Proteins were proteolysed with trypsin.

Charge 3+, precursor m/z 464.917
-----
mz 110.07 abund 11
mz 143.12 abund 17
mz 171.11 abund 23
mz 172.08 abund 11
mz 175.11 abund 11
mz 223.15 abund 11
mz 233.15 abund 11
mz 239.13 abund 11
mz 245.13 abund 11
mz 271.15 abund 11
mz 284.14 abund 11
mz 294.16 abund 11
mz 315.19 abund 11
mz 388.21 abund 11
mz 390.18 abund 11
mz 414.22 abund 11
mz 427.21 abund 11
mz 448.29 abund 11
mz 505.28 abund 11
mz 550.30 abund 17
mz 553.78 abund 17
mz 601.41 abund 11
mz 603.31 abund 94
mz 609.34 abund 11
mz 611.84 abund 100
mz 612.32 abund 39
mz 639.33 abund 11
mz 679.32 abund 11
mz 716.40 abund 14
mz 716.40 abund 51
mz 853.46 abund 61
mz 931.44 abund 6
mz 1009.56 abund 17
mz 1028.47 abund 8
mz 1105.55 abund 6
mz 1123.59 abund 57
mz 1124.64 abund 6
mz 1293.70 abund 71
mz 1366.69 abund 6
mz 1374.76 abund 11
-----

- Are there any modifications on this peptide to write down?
  No modification to report.

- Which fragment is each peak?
  m/z 603.31: y4
m/z 716.40: y5 +L
m/z 853.46: y6 +H
m/z 1009.56: y8 +GV
m/z 505.28: y8 2+
m/z 1123.59: y9 +N
m/z 611.84: y10 2+ +V
m/z 1293.70: y11 +A
m/z 171.11: b2 +VA
m/z 553.78: y9-NH3 2+
m/z 143.12: a2
m/z 294.16: internal-GVH
m/z 388.21: internal-HLH
m/z 414.22: internal-LHY
m/z 110.07: Imm-H

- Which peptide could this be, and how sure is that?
  VAVNGVHLHYQR (very strong)